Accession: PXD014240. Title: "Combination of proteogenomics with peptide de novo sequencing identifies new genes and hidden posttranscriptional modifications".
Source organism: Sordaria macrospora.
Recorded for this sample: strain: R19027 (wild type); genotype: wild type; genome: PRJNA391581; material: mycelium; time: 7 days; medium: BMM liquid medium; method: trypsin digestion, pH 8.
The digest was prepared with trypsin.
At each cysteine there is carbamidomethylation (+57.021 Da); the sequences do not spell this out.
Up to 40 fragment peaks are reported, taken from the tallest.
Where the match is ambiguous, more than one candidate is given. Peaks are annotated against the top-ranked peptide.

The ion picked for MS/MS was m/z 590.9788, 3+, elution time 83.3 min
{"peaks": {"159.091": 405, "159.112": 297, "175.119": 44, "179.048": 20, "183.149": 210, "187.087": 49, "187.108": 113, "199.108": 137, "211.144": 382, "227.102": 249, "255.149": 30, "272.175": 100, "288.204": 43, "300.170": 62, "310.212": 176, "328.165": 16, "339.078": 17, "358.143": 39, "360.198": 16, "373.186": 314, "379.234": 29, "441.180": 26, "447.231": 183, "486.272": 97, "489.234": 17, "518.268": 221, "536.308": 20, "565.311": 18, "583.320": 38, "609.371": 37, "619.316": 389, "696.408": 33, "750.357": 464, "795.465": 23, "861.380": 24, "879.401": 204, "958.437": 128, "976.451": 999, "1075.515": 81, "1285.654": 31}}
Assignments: 159.091 is imm W, 159.112 is a2, 175.119 is y1, 183.149 is int LP-CO, 187.108 is b2, 199.108 is int PE-CO, 211.144 is int LP, 227.102 is int PE, 272.175 is int WL-CO, 300.170 is int WL, 310.212 is int PIV, 358.143 is int PEM, 360.198 is y3, 373.186 is b3, 447.231 is y4, 486.272 is b4, 518.268 is y5, 536.308 is int PIVPE, 565.311 is b5-H2O, 583.320 is b5, 619.316 is y6, 696.408 is b6, 750.357 is y7, 861.380 is y8-H2O, 879.401 is y8, 958.437 is y9-H2O, 976.451 is y9, 1075.515 is y10, 1285.654 is y12
Sequence: SVWLPIVPEMTASNAR, 99%
Theoretical neutral mass: 1769.9134 Da; Precursor mass error: +0.6 ppm; Matched intensity: 95%; Bond coverage: 13 of 15; Species: Sordaria macrospora; Neutral mass: 1769.915 Da